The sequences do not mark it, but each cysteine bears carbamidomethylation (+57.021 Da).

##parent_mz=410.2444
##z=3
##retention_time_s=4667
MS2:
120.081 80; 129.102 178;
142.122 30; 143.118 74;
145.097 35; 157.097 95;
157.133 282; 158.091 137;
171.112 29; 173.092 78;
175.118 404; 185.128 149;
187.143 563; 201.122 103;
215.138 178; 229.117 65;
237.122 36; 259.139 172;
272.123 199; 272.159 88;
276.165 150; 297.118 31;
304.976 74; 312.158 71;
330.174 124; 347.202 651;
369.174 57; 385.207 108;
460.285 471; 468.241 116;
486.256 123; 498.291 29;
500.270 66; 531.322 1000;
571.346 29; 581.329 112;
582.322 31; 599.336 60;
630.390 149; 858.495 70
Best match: TLGVDLVALATR
Match probability: 0.99
Calculated monoisotopic mass: 1227.7187 Da; Error: -5.9 ppm; Bond coverage: 10 of 11; Precursor neutral mass: 1227.711 Da; Stretches of unproven order: T1-L2
Fragment matches: {"internal GV-CO": 129.102, "internal LG-CO": 143.118, "internal AT-CO": 145.097, "internal GV": 157.097, "internal AL-CO": 157.133, "y1-NH3": 158.091, "internal LG": 171.112, "internal AT": 173.092, "y1": 175.118, "internal AL": 185.128, "a2": 187.143, "internal DL-CO": 201.122, "b2": 215.138, "internal DL": 229.117, "y2-NH3": 259.139, "internal GVD": 272.123, "b3": 272.159, "y2": 276.165, "y3-NH3": 330.174, "y3": 347.202, "internal LGVD": 385.207, "y4": 460.285, "b5-H2O": 468.241, "b5": 486.256, "y5": 531.322, "b6-H2O": 581.329, "b6": 599.336, "y6": 630.390, "y8": 858.495}

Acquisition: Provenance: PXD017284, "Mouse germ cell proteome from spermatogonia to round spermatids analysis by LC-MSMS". The sample was prepared from Mus musculus. Recorded for this sample: material: male germ cells; fraction: fraction 4. Digested with trypsin. Instrument: Q Exactive HF (fragmentation by HCD).